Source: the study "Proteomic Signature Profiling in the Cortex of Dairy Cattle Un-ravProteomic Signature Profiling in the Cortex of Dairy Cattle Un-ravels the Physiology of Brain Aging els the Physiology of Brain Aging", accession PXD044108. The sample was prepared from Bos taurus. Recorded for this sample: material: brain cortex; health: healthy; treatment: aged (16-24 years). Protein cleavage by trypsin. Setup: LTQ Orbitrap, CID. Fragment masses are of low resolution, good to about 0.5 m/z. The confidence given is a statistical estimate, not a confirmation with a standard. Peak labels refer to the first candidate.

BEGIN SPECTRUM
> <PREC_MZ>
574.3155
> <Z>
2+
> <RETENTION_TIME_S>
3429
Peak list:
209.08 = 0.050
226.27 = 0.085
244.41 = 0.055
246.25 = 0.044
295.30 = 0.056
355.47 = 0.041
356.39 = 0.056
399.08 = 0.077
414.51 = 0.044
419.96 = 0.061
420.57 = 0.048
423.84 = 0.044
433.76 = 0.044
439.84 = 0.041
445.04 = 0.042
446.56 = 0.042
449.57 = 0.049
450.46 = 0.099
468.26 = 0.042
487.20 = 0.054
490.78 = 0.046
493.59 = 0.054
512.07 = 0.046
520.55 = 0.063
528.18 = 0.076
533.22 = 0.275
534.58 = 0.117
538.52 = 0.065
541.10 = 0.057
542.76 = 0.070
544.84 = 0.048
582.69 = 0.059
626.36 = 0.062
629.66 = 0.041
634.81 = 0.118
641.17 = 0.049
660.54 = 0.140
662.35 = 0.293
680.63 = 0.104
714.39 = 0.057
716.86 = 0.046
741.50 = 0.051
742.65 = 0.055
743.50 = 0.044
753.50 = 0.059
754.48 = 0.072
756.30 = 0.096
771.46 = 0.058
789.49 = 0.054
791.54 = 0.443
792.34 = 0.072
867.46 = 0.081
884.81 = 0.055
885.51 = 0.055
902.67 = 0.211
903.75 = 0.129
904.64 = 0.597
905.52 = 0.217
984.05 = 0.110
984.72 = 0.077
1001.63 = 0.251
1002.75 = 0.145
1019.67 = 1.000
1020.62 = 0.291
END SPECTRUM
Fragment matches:
246.25 → y2 +VK
662.35 → y6
791.54 → y7 +E
904.64 → y8 +I
1019.67 → y9 +D
789.49 → b7
902.67 → b8 +L
1001.63 → b9 +V
226.27 → b2-H2O
468.26 → b4-H2O
771.46 → b7-H2O
885.51 → b8-NH3
792.34 → y7 iso1
903.75 → b8 iso1
905.52 → y8 iso1
1002.75 → b9 iso1
1020.62 → y9 iso1
Call: KDIEESSLVK
Certainty: very strong, 99%
Close rivals: -
Modified residues: none; Formula: C49H86N12O19; Precursor error: +2.8 ppm; Intensity explained: 55%; Backbone bonds with an ion: 7 of 9; From protein: Neurofilament medium polypeptide (NEFM, O77788); Taxon: Bos taurus; Order not fixed by the main ion series: E5-S7